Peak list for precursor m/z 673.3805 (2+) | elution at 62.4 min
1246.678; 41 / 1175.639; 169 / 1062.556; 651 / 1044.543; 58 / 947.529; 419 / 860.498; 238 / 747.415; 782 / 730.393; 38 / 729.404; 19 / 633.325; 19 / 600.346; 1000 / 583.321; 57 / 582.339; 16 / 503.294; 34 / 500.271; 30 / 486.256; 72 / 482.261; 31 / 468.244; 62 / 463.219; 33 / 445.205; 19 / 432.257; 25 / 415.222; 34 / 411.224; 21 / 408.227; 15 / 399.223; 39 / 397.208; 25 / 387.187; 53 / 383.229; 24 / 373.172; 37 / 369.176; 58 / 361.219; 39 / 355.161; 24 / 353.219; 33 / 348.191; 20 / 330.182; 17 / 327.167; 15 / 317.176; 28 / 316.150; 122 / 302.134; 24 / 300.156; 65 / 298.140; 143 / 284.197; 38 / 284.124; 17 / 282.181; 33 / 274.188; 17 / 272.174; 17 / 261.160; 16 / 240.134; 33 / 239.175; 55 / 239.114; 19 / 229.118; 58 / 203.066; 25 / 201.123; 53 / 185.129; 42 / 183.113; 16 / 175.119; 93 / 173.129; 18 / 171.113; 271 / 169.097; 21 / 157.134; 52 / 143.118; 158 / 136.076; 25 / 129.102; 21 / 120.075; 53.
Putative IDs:
  VAIDSLFPAASVR: 99%
Mass error: +4.7 ppm; Matched intensity: 89%; Cleavages seen: 12 of 12; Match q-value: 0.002; Source protein: IPTL-CTERM protein sorting domain-containing protein (MELA_00855, A0A564ZIL9); Residues: 95-107; Species: Candidatus Methylomirabilis; Measured neutral mass: 1344.746 Da; Cleavage: one end was not made by the enzyme
Peak assignments: 600.346 (y6+); 747.415 (y7+); 1062.556 (y10+); 947.529 (y9+); 171.113 (b2+); 860.498 (y8+); 1175.639 (y11+); 143.118 (a2+); 298.140 (int IDS-H2O); 316.150 (int IDS); 175.119 (y1+); 486.256 (b5+); 300.156 (int AID); 468.244 (b5-H2O+); 229.118 (int ID); 1044.543 (y10-H2O+); 583.321 (y6-NH3+); 387.187 (int AIDS); 201.123 (int SL); 157.134 (int AI-CO); 185.129 (int AI); 1246.678 (y12+); 361.219 (y3+); 399.223 (b4+); 730.393 (y7-NH3+); 284.197 (b3+); 503.294 (y5+); 463.219 (int DSLF); 240.134 (int PAA); 203.066 (int DS); 432.257 (y4+); 169.097 (int PA); 348.191 (int SLF); 729.404 (y7-H2O+); 173.129 (int SL-CO); 330.182 (int SLF-H2O); 274.188 (y2+); 582.339 (y6-H2O+); 261.160 (int LF); 183.113 (int SL-H2O); 327.167 (int PAAS)

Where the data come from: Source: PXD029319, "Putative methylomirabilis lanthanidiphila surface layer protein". Sample organism: Candidatus Methylomirabilis lanthanidiphila. Sample conditions: material: enriched S-layer patches from bioreactor enrichment culture; medium: nitrite mineral medium with methane; extract: S-layer enrichment (SDS boiling, ultracentrifugation). The digestion used trypsin. Source instrument: Q Exactive.